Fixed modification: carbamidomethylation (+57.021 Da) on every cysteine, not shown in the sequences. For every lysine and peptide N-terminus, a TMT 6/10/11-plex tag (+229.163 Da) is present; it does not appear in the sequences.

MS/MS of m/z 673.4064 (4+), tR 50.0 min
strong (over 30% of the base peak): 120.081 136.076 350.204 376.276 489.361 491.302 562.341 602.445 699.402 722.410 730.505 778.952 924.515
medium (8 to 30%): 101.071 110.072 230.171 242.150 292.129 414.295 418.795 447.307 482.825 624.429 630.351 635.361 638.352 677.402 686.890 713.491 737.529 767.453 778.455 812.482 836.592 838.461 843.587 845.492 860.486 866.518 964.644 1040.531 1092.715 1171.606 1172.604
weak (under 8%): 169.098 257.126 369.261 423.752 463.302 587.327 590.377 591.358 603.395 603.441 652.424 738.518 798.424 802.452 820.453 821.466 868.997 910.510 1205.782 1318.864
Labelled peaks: 376.276 (y1); 489.361 (y2); 602.445 (y3); 730.505 (y4); 843.587 (y5); 587.327 (b3); 630.351 (b7^2); 686.890 (b8^2); 722.410 (b9^2); 778.952 (b10^2); 860.486 (b11^2); 924.515 (b12^2); 242.150 (int QI); 292.129 (int YQ); 101.071 (Q immonium); 136.076 (Y immonium); 230.171 (intact tag)
Leading candidate: LEN[+0.9840]GKEELALYQIQLLK
Est. probability: 95%
Modified residues: deamidation on N3 | Theoretical neutral mass: 2689.5875 Da | Mass error: +3.4 ppm | Share of listed intensity explained: 51% | Cleavages seen: 11 of 16 | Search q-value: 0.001 | Protein match: Bifunctional coenzyme A synthase (Coasy, Q5XIA5) | Protein positions: 302-318 | Measured neutral mass: 2689.596 Da

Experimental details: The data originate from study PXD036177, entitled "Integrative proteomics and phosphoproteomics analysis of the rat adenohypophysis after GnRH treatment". This sample is of Rattus norvegicus origin. Conditions of this sample: material: adenohypophysis; multiplexed conditions: negative control and GnRH (gonadorelin) treated. Cleavage enzyme: trypsin. Instrument: Q Exactive HF (fragmentation by HCD).